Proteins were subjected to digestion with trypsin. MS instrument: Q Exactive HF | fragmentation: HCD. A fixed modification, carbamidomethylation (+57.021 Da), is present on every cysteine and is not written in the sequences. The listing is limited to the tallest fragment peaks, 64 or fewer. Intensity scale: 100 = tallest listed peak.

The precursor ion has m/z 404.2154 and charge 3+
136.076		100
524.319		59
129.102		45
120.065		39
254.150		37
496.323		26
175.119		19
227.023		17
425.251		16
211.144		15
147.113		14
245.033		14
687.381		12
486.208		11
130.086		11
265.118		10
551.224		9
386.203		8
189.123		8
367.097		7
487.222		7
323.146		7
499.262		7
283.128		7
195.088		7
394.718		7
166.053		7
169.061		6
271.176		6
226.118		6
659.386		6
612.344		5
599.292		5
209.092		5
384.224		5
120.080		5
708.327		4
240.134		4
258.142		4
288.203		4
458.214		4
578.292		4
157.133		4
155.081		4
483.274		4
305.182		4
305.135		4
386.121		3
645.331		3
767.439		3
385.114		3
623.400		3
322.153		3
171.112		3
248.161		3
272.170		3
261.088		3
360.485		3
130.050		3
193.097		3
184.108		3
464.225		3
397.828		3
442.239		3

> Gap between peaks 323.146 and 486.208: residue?
The separation is 163.062, consistent with tyrosine (Y) at residue mass 163.063.

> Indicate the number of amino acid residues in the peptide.
11 residues in total.

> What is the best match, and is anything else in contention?
1. HGQYLIGHGTK - 99%

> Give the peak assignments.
[(136.076, "imm Y"), (129.102, "y1-H2O"), (147.113, "y1"), (486.208, "b4"), (130.086, "y1-NH3"), (323.146, "b3"), (499.262, "y5"), (195.088, "b2"), (612.344, "y6"), (599.292, "b5"), (458.214, "a4"), (305.182, "y3"), (305.135, "b3-H2O"), (248.161, "y2"), (442.239, "y4")]

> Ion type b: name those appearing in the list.
b2, b3, b4 and b5.